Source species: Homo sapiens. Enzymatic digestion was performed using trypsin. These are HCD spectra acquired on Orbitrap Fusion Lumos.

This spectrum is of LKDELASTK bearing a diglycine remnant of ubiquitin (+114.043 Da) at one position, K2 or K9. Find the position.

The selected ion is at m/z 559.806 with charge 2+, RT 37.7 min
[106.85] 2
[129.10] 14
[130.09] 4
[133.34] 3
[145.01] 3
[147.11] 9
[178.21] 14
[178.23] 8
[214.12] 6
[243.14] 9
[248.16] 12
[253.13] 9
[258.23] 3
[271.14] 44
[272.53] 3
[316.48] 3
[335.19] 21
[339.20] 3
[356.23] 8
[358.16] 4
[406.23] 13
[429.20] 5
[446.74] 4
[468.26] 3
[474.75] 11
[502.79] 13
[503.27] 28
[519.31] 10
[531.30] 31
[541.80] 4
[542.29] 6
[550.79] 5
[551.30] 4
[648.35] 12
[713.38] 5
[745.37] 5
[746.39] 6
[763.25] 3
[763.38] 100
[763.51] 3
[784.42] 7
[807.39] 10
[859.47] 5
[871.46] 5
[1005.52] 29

Site: K2. Peptide: LK[GG]DELASTK. On the basis of y3 at 335.19, y4 at 406.23 and y7 at 763.38, the site that fits is K2, not K9.

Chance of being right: 99%
What each peak is:
mz,ion
129.10,y1-H2O
130.09,y1-NH3
147.11,y1
248.16,y2
335.19,y3
339.20,b2-NH3
356.23,b2
358.16,int DEL
406.23,y4
429.20,int DELA
503.27,y8^2
519.31,y5
550.79,parent-H2O^2
648.35,y6
713.38,b5
745.37,y7-H2O
763.38,y7
784.42,b6
871.46,b7
1005.52,y8